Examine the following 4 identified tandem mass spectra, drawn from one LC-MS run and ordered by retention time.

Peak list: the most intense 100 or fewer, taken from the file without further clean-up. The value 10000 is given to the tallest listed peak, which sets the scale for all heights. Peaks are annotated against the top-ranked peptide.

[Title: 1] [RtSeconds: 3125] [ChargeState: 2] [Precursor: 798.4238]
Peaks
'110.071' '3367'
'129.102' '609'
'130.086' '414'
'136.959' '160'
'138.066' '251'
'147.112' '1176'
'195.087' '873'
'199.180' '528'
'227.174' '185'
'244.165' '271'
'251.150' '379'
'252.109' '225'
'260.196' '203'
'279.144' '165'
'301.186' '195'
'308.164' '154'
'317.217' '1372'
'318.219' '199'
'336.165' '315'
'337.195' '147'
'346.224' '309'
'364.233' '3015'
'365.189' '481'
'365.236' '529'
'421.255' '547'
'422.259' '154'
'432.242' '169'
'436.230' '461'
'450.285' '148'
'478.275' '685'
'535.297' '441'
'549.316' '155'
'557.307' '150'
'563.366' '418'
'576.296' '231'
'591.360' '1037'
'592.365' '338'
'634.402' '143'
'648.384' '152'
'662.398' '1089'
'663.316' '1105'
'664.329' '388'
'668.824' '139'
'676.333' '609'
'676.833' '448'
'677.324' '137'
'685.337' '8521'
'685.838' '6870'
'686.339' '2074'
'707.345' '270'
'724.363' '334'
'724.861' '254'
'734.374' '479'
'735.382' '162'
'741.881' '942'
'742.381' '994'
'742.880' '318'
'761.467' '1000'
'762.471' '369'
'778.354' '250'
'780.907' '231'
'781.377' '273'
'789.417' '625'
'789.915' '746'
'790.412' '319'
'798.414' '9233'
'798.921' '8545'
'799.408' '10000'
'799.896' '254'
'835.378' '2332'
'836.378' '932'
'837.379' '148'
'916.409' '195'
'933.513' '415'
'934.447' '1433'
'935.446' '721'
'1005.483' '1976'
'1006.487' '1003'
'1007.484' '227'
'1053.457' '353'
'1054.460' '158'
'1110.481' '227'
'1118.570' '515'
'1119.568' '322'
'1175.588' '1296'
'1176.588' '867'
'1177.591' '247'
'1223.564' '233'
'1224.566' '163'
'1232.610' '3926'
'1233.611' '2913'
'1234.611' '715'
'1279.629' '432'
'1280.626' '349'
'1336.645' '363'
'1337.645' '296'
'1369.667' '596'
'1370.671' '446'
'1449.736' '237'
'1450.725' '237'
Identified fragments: 110.071 imm H | 129.102 y1-H2O | 130.086 y1-NH3 | 147.112 y1 | 195.087 internal HG | 199.180 a2 | 227.174 b2 | 251.150 internal LH | 252.109 internal HGG | 260.196 y2 | 317.217 y3 | 318.219 y3 isotope | 346.224 b3-H2O | 364.233 b3 | 365.189 internal LHGG | 365.236 b3 isotope | 421.255 b4 | 422.259 b4 isotope | 432.242 y4 | 478.275 b5 | 563.366 a6 | 576.296 y6 | 591.360 b6 | 592.365 b6 isotope | 634.402 a7 | 662.398 b7 | 668.824 b15^2 | 676.333 y15-H2O^2 | 676.833 y15-H2O^2 isotope | 685.337 y15^2 | 685.838 y15^2 isotope | 686.339 y15^2 2nd isotope | 741.881 y16^2 | 742.381 y16^2 isotope | 742.880 y16^2 2nd isotope | 761.467 b8 | 762.471 b8 isotope | 778.354 y8 | 789.417 p-H2O^2 | 789.915 p-NH3^2 | 790.412 p-NH3^2 isotope | 835.378 y9 | 836.378 y9 isotope | 837.379 y9 2nd isotope | 933.513 b10 | 934.447 y10 | 935.446 y10 isotope | 1005.483 y11 | 1006.487 y11 isotope | 1007.484 y11 2nd isotope | 1118.570 y12 | 1119.568 y12 isotope | 1175.588 y13 | 1176.588 y13 isotope | 1177.591 y13 2nd isotope | 1232.610 y14 | 1233.611 y14 isotope | 1234.611 y14 2nd isotope | 1279.629 b14 | 1280.626 b14 isotope | 1336.645 b15 | 1337.645 b15 isotope | 1369.667 y15 | 1370.671 y15 isotope | 1449.736 b16
Sequence: ILHGGLAVGDSGSDGIK (confidence 99%)
Intensity explained: 64% | Precursor neutral mass: 1594.833 Da

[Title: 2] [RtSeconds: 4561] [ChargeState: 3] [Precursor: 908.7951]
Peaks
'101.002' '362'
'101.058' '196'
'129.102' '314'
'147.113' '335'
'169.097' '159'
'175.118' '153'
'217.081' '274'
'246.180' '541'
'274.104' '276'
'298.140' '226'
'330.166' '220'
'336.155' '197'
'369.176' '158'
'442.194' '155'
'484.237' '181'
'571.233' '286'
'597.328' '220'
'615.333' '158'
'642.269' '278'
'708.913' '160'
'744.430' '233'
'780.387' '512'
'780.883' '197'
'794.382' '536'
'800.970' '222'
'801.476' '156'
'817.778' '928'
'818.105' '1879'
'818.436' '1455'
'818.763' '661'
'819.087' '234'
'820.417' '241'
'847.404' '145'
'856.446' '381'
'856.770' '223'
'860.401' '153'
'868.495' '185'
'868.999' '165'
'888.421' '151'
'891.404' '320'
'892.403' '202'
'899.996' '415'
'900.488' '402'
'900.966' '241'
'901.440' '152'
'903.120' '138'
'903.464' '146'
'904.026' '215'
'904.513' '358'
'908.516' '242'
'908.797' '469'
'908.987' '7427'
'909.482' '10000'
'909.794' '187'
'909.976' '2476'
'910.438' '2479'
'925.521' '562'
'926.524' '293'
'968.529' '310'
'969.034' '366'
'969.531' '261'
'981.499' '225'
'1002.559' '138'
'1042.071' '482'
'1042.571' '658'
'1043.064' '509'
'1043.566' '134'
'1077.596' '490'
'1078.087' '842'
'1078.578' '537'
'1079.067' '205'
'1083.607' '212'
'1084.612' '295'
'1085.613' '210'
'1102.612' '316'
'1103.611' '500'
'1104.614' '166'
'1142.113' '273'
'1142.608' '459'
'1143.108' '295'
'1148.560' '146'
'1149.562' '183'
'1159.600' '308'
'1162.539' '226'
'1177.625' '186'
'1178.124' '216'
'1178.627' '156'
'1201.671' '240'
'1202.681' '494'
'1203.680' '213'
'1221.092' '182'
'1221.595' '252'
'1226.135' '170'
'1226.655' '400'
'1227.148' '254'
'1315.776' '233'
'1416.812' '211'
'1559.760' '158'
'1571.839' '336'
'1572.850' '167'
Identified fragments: 175.118 y1 | 274.104 b3 | 442.194 b5 | 571.233 b6 | 642.269 b7 | 817.778 y22^3 | 818.105 y22^3 isotope | 818.436 y22^3 2nd isotope | 818.763 y22^3 3rd isotope | 868.495 y15^2 | 868.999 y15^2 isotope | 903.120 p-NH3^3 | 904.026 y16^2 | 925.521 y8 | 926.524 y8 isotope | 968.529 y17^2 | 969.034 y17^2 isotope | 969.531 y17^2 2nd isotope | 1042.071 y18^2 | 1042.571 y18^2 isotope | 1043.064 y18^2 2nd isotope | 1043.566 y18^2 3rd isotope | 1077.596 y19^2 | 1142.113 y20^2 | 1142.608 y20^2 isotope | 1143.108 y20^2 2nd isotope | 1177.625 y21^2 | 1178.124 y21^2 isotope | 1178.627 y21^2 2nd isotope | 1226.135 y22^2
Sequence: TGDPAEAFEAAQKLQELPKNSNPIR (confidence 90%)
Intensity explained: 24% | Precursor neutral mass: 2723.363 Da

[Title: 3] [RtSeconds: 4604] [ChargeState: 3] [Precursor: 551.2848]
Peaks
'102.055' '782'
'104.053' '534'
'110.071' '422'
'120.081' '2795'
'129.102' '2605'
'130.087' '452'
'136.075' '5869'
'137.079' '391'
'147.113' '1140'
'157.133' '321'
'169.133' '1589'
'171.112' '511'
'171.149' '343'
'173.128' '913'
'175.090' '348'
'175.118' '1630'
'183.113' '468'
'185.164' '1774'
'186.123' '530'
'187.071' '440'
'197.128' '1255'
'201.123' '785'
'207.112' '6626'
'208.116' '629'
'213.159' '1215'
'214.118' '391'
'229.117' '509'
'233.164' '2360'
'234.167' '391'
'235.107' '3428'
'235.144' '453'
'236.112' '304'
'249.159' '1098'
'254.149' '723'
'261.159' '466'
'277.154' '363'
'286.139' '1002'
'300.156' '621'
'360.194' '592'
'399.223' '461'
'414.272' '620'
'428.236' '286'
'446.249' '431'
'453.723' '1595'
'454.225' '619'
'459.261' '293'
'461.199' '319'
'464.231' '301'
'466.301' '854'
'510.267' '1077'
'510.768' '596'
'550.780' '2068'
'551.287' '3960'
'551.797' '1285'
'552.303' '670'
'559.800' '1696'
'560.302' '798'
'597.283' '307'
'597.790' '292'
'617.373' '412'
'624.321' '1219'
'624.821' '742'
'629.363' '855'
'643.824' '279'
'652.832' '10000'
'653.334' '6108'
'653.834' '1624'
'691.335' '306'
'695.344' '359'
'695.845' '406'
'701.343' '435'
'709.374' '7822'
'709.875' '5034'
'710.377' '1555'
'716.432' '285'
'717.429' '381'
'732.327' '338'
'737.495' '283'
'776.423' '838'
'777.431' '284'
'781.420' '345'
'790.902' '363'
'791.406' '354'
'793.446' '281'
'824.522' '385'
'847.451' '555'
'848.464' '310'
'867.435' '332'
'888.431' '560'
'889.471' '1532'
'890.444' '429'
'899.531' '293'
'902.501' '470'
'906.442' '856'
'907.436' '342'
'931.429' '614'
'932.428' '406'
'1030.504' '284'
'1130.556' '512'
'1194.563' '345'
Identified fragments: 102.055 imm E | 120.081 imm F | 136.075 imm Y | 137.079 imm Y isotope | 171.112 internal LG | 175.118 y1 | 185.164 internal VL-CO | 187.071 internal GE | 201.123 internal EV-CO | 207.112 a2 | 208.116 a2 isotope | 213.159 internal VL | 229.117 internal EV | 235.107 b2 | 236.112 b2 isotope | 249.159 internal YL-CO | 277.154 internal YL | 286.139 internal GEV | 300.156 internal LGE | 399.223 internal LGEV | 428.236 y3-H2O | 446.249 y3 | 453.723 y7^2 | 454.225 y7^2 isotope | 459.261 internal LPTF | 461.199 internal PTFD | 510.267 y8^2 | 510.768 y8^2 isotope | 551.287 p^3 | 559.800 y9^2 | 560.302 y9^2 isotope | 624.321 y10^2 | 624.821 y10^2 isotope | 643.824 y11-H2O^2 | 652.832 y11^2 | 653.334 y11^2 isotope | 653.834 y11^2 2nd isotope | 709.374 y12^2 | 709.875 y12^2 isotope | 710.377 y12^2 2nd isotope | 732.327 internal PTFDRD | 790.902 y13^2 | 791.406 y13^2 isotope | 888.431 y7-H2O | 906.442 y7
Sequence: AYLGEVLPTFDRDR (confidence 99%)
Intensity explained: 70% | Precursor neutral mass: 1650.833 Da

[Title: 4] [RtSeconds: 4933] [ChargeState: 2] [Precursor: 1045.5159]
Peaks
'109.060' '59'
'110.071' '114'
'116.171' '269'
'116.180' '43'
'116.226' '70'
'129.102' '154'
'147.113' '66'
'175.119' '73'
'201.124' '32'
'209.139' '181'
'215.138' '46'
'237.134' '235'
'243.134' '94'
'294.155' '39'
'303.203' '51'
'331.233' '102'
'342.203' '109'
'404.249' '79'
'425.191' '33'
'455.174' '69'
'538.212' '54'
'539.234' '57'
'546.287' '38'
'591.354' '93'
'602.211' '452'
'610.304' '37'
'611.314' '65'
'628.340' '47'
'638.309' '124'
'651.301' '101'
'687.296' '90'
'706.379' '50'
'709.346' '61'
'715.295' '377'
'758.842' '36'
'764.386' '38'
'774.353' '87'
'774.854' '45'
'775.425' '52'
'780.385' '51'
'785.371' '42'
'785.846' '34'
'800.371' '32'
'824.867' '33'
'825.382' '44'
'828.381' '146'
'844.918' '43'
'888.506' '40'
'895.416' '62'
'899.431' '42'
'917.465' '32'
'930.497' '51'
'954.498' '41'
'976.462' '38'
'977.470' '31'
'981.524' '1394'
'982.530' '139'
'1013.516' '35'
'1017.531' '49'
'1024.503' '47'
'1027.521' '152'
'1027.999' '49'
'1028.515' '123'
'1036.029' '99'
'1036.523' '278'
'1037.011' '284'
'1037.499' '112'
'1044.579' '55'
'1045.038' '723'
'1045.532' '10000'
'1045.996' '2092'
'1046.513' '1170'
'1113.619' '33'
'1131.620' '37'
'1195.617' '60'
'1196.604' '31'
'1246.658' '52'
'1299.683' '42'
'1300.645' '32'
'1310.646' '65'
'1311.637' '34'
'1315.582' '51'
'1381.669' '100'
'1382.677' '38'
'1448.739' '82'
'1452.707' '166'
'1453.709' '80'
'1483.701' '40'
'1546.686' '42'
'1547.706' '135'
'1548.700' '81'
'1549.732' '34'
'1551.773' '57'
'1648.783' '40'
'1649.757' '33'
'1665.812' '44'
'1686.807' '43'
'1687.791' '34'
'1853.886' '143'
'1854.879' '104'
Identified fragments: 110.071 imm H | 129.102 y1-H2O | 147.113 y1 | 209.139 a2 | 237.134 b2 | 294.155 b3 | 303.203 y3 | 404.249 y4 | 425.191 b4 | 539.234 b5 | 638.309 b6 | 709.346 b7 | 758.842 b14^2 | 775.425 y8 | 780.385 b8 | 785.846 b15-NH3^2 | 888.506 y9 | 895.416 b9 | 1036.523 p-H2O^2 | 1037.011 p-NH3^2 | 1195.617 y11 | 1310.646 y12 | 1315.582 b12 | 1381.669 y13 | 1382.677 y13 isotope | 1452.707 y14 | 1453.709 y14 isotope | 1551.773 y15 | 1648.783 y16-NH3 | 1665.812 y16 | 1853.886 y18 | 1854.879 y18 isotope
Sequence: HVGMNVAADC(cam)FINSAVTGVK (confidence 99%)
Intensity explained: 13% | Precursor neutral mass: 2089.017 Da

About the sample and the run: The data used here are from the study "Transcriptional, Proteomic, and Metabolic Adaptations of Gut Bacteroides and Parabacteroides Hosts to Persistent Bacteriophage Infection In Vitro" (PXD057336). Enzymatic digestion was performed using trypsin. Acquisition: HCD on Orbitrap Exploris 480.